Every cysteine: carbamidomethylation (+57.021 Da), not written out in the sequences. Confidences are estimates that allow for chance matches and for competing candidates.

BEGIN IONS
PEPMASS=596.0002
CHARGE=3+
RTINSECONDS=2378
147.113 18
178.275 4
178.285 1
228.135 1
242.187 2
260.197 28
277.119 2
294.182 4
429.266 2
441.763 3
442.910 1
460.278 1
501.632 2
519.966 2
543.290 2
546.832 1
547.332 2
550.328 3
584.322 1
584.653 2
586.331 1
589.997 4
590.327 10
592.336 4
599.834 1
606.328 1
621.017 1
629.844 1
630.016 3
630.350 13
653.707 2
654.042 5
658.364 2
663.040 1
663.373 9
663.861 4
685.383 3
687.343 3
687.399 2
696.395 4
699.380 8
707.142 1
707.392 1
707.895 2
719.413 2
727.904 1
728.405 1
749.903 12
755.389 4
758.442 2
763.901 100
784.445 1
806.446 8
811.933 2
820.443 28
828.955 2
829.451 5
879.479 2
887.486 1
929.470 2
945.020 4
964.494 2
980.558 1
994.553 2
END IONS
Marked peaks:
763.901: b13^2
260.197: y2
820.443: b14^2
147.113: y1
590.327: prec-NH3^3
699.380: b12^2
589.997: prec-H2O^3
755.389: b13-NH3^2
663.861: b11^2
687.343: b6
550.328: y9^2
929.470: b8
242.187: y2-H2O
543.290: b9^2
658.364: y11^2
811.933: b14-NH3^2
429.266: y7^2
728.405: y12-NH3^2 M+1
460.278: y4
599.834: b10^2
727.904: y12-NH3^2
784.445: y13-NH3^2
Best hit: NSLRSEIERLQAEIK (0.99)
Chemical formula: C75H132N24O26 | Calculated mass: 1784.9745 Da | Matched intensity: 64% | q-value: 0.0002 | Observed mass: 1784.979 Da | Residues the ladder does not order: N1-R4, S5-E6, I7-E8

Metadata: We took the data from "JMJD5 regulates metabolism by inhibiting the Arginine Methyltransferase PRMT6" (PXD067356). Species in the dataset: Homo sapiens and Mus musculus. enzyme=trypsin. Fragmentation by HCD; spectra measured on Orbitrap Fusion Lumos.